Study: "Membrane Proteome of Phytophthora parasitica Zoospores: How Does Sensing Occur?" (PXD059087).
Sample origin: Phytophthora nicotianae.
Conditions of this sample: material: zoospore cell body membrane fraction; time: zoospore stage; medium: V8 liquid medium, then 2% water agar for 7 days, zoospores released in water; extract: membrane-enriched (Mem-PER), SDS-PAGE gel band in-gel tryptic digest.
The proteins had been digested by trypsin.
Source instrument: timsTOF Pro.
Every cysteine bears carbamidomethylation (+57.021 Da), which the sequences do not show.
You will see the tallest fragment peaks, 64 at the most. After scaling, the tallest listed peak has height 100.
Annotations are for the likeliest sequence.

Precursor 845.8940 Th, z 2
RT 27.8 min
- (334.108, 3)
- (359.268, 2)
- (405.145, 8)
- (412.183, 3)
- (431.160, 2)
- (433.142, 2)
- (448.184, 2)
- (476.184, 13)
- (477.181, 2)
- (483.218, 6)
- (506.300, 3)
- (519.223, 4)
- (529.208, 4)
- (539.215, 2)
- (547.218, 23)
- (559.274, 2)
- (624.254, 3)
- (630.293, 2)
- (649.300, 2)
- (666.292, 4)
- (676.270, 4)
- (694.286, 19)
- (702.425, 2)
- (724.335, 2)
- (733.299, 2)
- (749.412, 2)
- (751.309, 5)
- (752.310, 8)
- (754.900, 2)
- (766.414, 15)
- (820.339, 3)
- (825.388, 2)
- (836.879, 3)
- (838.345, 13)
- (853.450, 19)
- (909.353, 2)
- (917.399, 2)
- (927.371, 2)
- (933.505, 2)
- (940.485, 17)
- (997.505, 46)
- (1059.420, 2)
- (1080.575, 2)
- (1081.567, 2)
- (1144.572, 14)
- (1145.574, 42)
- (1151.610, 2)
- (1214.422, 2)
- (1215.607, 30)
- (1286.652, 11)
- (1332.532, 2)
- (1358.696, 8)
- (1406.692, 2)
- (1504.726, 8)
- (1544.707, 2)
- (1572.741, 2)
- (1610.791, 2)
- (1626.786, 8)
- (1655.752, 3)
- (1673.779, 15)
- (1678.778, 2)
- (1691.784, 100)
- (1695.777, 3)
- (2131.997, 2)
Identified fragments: b3+ 334.11; y3+ 359.27; b4+ 405.15; b5-CH4SO+ 412.18; a5+ 448.18; b5+ 476.18; b6-CH4SO+ 483.22; y4+ 506.30; a6+ 519.22; b6-H2O+ 529.21; b6+ 547.22; b7-CH4SO+ 630.29; a7+ 666.29; b7-H2O+ 676.27; b7+ 694.29; y6-CH4SO+ 702.43; b8-H2O+ 733.30; b8+ 751.31; y6+ 766.41; b9-H2O+ 820.34; p-H2O++ 836.88; b9+ 838.35; y7+ 853.45; y9-CH4SO+ 933.51; y8+ 940.49; y9+ 997.51; y10-CH4SO+ 1080.58; y10+ 1144.57; y11-CH4SO+ 1151.61; y11+ 1215.61; y12+ 1286.65; b13+ 1332.53; y14+ 1504.73
Peptide: ADM[Oxidation]AAAFGSSPYM[Oxidation]IVK [0.99]
PTMs: oxidation on M3 and oxidation on M13
Molecular formula: C74H115N17O24S2
Error: -0.5 ppm
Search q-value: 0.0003
Neutral mass: 1689.773 Da
Order not shown by the fragments: A1-D2, P11-Y12, I14-K16